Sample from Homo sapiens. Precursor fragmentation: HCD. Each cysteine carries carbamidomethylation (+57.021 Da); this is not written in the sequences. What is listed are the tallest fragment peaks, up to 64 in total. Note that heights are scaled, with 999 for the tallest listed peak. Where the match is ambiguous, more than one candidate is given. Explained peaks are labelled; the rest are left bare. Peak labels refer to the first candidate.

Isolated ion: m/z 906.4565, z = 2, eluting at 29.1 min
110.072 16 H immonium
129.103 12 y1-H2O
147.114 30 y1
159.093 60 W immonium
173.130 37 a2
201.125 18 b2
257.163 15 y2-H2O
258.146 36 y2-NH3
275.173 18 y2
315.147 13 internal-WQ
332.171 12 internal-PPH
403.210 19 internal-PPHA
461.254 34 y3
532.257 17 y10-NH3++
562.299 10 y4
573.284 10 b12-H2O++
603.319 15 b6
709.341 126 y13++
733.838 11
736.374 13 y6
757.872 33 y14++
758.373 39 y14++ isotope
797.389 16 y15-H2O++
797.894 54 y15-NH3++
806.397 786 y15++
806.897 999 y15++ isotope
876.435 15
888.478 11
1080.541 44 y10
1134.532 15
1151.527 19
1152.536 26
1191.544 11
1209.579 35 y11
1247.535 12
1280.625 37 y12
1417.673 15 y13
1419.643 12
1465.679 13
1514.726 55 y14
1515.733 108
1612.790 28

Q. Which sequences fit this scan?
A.
- SLPPHAETATASSTWQK [0.99]